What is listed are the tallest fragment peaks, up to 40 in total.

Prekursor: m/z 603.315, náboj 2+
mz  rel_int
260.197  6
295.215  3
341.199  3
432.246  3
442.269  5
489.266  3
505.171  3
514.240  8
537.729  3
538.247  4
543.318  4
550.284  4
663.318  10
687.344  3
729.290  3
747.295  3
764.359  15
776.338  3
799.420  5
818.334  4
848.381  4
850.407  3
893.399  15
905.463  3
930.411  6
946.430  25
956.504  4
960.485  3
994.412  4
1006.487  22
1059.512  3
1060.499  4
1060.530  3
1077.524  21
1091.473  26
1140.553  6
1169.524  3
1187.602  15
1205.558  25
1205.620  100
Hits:
1) KALETC[+71.0371]GGDLK	confident, 99%
Modified residues: propionamide on C6; Chemical formula: C50H88N14O18S; Calculated monoisotopic mass: 1204.6122 Da; Matched intensity: 61%; Bonds covered: 9 of 10; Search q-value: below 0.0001; Protein match: Elongation factor Ts, mitochondrial (TSFM, P43897); Position in protein: 66-76; Organism: Homo sapiens; Residues the ladder does not order: G8-D9
Fragment annotation:
260.197 y2
295.215 b3-H2O
432.246 y4
442.269 b4
489.266 y5
543.318 b5
663.318 y6
764.359 y7
893.399 y8
946.430 b9
1006.487 y9
1059.512 b10
1060.499 y10-NH3
1077.524 y10
1205.620 precursor

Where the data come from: Species of origin: Homo sapiens. Cortex homogenised, sarkosyl-insoluble fraction isolated by ultracentrifugation, FASP trypsin digestion with acrylamide alkylation, C18 desalting; nanoElute C18 90 min gradient on timsTOF Pro in DDA-PASEF mode. The sample: material: cerebral cortex; clinical group: chronic traumatic encephalopathy; extract: sarkosyl-insoluble fraction. The sample was digested using trypsin. What were the spectra measured on? timsTOF Pro.